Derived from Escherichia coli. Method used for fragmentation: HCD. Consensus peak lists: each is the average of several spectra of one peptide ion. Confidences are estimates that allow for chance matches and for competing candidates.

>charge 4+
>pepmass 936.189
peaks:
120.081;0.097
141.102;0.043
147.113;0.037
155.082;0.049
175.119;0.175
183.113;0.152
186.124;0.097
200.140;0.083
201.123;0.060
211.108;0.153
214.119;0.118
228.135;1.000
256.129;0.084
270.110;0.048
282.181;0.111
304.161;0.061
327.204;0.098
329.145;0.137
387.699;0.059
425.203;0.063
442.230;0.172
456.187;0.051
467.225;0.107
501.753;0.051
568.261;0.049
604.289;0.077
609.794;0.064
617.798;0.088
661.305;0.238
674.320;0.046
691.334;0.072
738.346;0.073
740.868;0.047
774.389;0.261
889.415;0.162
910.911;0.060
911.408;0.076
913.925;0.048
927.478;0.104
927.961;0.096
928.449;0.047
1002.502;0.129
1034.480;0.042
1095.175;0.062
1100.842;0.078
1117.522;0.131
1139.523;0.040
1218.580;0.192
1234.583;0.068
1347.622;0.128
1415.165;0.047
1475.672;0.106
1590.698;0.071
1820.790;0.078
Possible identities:
1) INVDPGTMSPIQHGEVFVTEDGAETDLDLGHYER: firm
PTMs: none
Formula: C161H245N43O58S
Matched intensity: 83%
Bond coverage: 17 of 33
Protein: CTP synthase (pyrG, P0A7E5)
Organism: Escherichia coli
Order not fixed by the main ion series: I1-N2, P5-V18, T19-E20, G22-A23
Marked peaks:
120.081 → Imm-F
155.082 → internal PG
175.119 → y1
183.113 → internal VT-H2O
186.124 → internal NV-CO
200.140 → a2
201.123 → internal VT
211.108 → b2-NH3
214.119 → internal NV
228.135 → b2
256.129 → internal PGT
270.110 → internal DPG
304.161 → y2
327.204 → b3
329.145 → internal NVD
387.699 → y6²⁺
425.203 → b4-NH3
442.230 → b4
467.225 → y3
501.753 → y8²⁺
604.289 → y4
609.794 → y10²⁺
661.305 → y5
674.320 → y11²⁺
738.346 → y13²⁺
774.389 → y6
889.415 → y7
910.911 → y16²⁺
911.408 → y16²⁺ 13C
1002.502 → y8
1100.842 → y30³⁺
1117.522 → y9
1139.523 → y20-NH3²⁺
1218.580 → y10
1347.622 → y11
1475.672 → y13
1590.698 → y14
1820.790 → y16